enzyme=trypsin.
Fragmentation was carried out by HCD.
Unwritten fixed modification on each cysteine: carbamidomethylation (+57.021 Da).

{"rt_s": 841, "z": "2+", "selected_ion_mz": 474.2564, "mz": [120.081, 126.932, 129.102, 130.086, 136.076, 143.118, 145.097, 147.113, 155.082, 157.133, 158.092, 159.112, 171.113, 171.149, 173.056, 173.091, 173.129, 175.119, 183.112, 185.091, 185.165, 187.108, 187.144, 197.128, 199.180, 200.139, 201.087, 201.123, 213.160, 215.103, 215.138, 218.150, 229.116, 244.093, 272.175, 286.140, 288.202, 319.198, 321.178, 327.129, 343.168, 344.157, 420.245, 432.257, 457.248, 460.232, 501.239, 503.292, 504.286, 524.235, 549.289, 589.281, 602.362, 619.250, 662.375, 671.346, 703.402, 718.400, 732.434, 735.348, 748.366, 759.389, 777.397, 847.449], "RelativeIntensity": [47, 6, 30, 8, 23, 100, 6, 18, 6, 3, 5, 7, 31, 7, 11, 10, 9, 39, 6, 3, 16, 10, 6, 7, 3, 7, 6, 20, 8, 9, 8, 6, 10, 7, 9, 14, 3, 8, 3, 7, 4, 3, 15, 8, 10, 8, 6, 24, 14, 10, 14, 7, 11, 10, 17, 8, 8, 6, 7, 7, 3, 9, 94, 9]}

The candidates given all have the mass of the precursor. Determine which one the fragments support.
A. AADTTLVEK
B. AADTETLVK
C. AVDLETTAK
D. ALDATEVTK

Candidate C.

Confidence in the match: near certain, 99%
Interpreted peaks: y1+ at 147.113, y2+ at 218.150, y3+ at 319.198, y4+ at 420.245, y5+ at 549.289, y6+ at 662.375, y7+ at 777.397, b2+ at 171.113, b3+ at 286.140, y1-H2O+ at 129.102, y1-NH3+ at 130.086, y2-H2O+ at 200.139, y2-NH3+ at 201.123, y7-H2O+ at 759.389, a2+ at 143.118, internal TA-CO at 145.097, internal TA-H2O at 155.082, internal TA at 173.091, internal VD-CO at 187.108, internal VD at 215.103